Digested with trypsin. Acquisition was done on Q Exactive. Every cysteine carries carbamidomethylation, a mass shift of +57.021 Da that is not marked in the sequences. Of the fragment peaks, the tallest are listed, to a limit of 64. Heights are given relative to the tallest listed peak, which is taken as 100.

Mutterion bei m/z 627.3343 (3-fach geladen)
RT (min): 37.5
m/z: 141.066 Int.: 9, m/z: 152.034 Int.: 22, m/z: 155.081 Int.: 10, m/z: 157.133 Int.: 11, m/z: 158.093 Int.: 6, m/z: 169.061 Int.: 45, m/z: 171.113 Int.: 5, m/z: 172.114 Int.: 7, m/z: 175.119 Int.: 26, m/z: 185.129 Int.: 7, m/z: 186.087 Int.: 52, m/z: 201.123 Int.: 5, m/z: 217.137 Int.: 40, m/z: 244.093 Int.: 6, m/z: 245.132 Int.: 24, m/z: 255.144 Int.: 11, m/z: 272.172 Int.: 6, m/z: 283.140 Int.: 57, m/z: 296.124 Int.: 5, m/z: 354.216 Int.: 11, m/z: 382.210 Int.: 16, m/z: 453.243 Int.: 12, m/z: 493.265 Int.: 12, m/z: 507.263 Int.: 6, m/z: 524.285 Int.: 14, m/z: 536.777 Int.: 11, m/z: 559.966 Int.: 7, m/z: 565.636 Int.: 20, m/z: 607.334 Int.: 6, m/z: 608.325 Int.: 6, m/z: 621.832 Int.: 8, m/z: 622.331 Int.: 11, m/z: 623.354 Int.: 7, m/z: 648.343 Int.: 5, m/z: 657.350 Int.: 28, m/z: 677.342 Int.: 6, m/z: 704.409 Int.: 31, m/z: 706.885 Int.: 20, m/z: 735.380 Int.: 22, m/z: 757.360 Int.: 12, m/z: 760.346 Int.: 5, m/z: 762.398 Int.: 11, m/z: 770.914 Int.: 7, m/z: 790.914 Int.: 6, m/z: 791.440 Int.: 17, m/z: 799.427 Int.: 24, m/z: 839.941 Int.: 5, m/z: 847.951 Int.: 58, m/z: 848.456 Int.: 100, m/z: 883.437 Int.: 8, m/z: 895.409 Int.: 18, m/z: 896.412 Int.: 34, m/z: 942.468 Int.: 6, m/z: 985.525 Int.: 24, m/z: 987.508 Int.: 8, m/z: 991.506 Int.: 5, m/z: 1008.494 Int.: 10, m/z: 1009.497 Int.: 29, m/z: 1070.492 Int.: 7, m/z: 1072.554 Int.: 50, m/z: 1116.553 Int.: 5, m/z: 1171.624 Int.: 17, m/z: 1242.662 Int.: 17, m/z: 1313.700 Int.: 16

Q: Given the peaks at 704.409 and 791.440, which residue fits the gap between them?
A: The spacing comes out at 87.031. That corresponds to serine (S), residue mass 87.032.

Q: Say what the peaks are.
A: 175.119 y(1) | 704.409 y(6) | 791.440 y(7) | 848.456 y(8) | 985.525 y(9) | 493.265 y(9)^2 | 1072.554 y(10) | 536.777 y(10)^2 | 1171.624 y(11) | 1242.662 y(12) | 621.832 y(12)^2 | 1313.700 y(13) | 657.350 y(13)^2 | 706.885 y(14)^2 | 770.914 y(15)^2 | 799.427 y(16)^2 | 847.951 y(17)^2 | 565.636 y(17)^3 | 608.325 y(18)^3 | 186.087 b(2) | 283.140 b(3) | 648.343 y(13)-H2O^2 | 762.398 y(15)-NH3^2 | 790.914 y(16)-NH3^2 | 169.061 b(2)-NH3 | 158.093 a(2) | 255.144 a(3) | 155.081 PG internal | 171.113 VA internal | 382.210 PGQV internal | 453.243 PGQVA internal | 524.285 PGQVAA internal | 622.331 y(12)^2 M+1

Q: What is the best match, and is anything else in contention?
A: GQPGQVAAVSHGSPATLFR (0.90)